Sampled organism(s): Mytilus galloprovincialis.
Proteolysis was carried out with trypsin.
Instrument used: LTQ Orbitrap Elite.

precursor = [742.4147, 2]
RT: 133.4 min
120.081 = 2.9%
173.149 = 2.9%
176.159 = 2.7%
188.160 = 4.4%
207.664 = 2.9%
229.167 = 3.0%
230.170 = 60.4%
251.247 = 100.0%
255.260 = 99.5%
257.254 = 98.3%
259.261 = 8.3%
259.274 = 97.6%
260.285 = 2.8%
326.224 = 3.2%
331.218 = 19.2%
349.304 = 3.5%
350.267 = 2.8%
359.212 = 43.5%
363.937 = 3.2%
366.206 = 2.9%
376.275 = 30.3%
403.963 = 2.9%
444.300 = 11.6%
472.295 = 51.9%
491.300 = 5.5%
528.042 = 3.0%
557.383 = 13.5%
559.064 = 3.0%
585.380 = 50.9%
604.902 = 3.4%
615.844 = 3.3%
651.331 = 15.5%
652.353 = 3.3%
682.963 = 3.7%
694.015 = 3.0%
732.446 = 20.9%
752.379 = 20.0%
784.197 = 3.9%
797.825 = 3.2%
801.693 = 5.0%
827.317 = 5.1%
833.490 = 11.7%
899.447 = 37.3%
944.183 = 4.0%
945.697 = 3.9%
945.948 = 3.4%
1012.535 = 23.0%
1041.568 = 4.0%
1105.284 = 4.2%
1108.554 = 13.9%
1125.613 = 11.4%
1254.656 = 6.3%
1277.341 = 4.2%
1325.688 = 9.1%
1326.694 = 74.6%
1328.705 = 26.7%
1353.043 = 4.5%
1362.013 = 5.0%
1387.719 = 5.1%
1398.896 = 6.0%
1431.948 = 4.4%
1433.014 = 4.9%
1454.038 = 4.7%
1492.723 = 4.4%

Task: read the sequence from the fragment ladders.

The precursor is at m/z 742.4147, its charge is 2+, and its neutral mass is 1482.815 Da.

The y-ion series, read from the C-terminus, with a start of 19.018 (water plus a proton):
y1 376.275: +357.257 = K(+229.16)
y2 491.300: +115.025 = D
y3 651.331: +160.031 = C(+57.02)
y4 752.379: +101.048 = T
y5 899.447: +147.068 = F
y6 1012.535: +113.088 = L/I
y7 1125.613: +113.078 = L/I
From the last y ion up to MH+: 358.21 = E with the terminal +229.16

b ladder from the N-terminus, baseline proton = 1.007:
b1 359.212: +358.205 = E with the terminal +229.16
b2 472.295: +113.083 = L/I
b3 585.380: +113.085 = L/I
b4 732.446: +147.066 = F
b5 833.490: +101.044 = T
b7 1108.554: +275.064 = a gap, perhaps C(+57.02) + D
Delta (MH+ - H2O - last b): 357.26 = K(+229.16)

Answer: the peptide is (+229.16)-ELLFTC(+57.02)DK(+229.16), with calculated mass 1482.816 Da. The masses do not tell L from I, so that choice is not read from the ladders.

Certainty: 0.99
Labelled peaks: 376.275 y1 | 491.300 y2 | 651.331 y3 | 752.379 y4 | 899.447 y5 | 1012.535 y6 | 1125.613 y7 | 359.212 b1 | 472.295 b2 | 585.380 b3 | 732.446 b4 | 833.490 b5 | 1108.554 b7 | 331.218 a1 | 444.300 a2 | 557.383 a3 | 120.081 immonium F | 230.170 whole tag